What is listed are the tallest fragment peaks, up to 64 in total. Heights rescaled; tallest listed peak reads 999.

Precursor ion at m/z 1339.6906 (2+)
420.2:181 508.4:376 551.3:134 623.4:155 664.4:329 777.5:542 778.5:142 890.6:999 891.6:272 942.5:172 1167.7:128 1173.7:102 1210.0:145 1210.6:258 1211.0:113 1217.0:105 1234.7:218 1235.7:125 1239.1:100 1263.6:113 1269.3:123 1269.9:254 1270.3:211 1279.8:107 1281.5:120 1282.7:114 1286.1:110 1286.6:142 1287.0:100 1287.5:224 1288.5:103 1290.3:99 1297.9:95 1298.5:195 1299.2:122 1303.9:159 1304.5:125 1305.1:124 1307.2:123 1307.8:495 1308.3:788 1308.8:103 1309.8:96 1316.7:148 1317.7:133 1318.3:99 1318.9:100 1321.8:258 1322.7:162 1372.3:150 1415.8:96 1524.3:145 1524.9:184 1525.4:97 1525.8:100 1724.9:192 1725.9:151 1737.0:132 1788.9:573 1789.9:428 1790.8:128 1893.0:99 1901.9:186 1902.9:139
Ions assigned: 508.4: y2, 623.4: y3, 942.5: y6, 1316.7: y10, 1415.8: y11, 1788.9: y14, 1901.9: y15, 420.2: b1, 551.3: b2, 664.4: b3, 777.5: b4, 890.6: b5, 1263.6: b8, 1737.0: b13, 1893.0: b15, 778.5: b4 isotope, 891.6: b5 isotope, 1317.7: y10 isotope, 1789.9: y14 isotope, 1902.9: y15 isotope
Potential peptides:
1) (itraq8)-DMIILPEM(ox)VGSMVGVYN(deam)GK(itraq8) - 0.99
Modifications: an iTRAQ 8-plex tag on the N-terminus, oxidation on M8, deamidation on N17 and an iTRAQ 8-plex tag on K19
Chemical formula: C104[13C]14H196N26[15N]2O35S3
Share of listed intensity explained: 43%
Source protein: Small ribosomal subunit protein uS19 (Rps15, P62845)
Organism: Rattus norvegicus
Observed mass: 2677.367 Da
Residues whose order the peaks leave open: P6-M8, G10-V13, G14-V15, G18-K19

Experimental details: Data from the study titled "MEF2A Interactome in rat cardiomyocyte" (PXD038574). In terms of species, the sample is from Rattus norvegicus. Affinity purification of Flag-tagged MEF2A from primary neonatal rat cardiomyocytes was used to define the MEF2A interactome. Sample details: strain: Sprague Dawley; material: primary neonatal cardiomyocytes; treatment: anti-Flag immunoprecipitation; medium: DMEM/F12 with 10% fetal bovine serum; mixed conditions: 3 Flag-MEF2A transfected and 3 non-transfected control IPs. Digest: trypsin. The spectra come from Orbitrap Fusion, and fragmentation was by CID. MS2 resolution: low (0.5 m/z tolerance).